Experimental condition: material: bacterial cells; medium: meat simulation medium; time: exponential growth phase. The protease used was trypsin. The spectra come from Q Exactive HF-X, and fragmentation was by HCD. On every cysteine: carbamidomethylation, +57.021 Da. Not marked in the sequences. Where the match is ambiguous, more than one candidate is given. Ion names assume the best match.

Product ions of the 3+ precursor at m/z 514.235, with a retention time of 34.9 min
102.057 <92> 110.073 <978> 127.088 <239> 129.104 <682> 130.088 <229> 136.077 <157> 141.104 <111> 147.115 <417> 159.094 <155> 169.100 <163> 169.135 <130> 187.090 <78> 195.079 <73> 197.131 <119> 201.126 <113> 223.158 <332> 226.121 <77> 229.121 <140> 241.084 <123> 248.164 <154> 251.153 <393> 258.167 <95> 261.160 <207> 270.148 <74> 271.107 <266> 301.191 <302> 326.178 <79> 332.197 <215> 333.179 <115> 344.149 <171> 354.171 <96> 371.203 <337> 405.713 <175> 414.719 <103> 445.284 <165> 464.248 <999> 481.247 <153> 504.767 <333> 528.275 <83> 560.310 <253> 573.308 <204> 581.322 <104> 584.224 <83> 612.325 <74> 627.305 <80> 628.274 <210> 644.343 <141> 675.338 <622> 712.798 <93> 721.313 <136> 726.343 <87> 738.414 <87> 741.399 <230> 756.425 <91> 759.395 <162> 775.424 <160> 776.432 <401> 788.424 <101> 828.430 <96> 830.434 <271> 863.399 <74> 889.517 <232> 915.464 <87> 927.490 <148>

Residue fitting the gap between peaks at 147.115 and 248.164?
The gap equals 101.049 and corresponds to threonine (T), which has a residue mass of 101.048.

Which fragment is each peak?
147.115 -> y_1, 248.164 -> y_2, 726.343 -> y_6, 863.399 -> y_7, 628.274 -> y_10++, 721.313 -> y_11++, 129.104 -> y_1-H2O, 130.088 -> y_1-NH3, 712.798 -> y_11-NH3++, 258.167 -> a_2, 102.057 -> immonium E, 110.073 -> immonium H, 136.077 -> immonium Y, 159.094 -> immonium W

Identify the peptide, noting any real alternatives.
VWNYDHGYEETK (99%)

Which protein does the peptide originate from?
Aldo/keto reductase (CKN69_08495, A0A7Z8CY08, Carnobacterium divergens), residues 80 to 91 (other genes whose proteins hold it: 2).

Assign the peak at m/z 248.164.
m/z 248.164: y_2, the last 2 residues (TK), charge 1+.

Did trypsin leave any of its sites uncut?
Count: 0.

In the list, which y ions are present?
y1, y2, y6, y7, y10 and y11.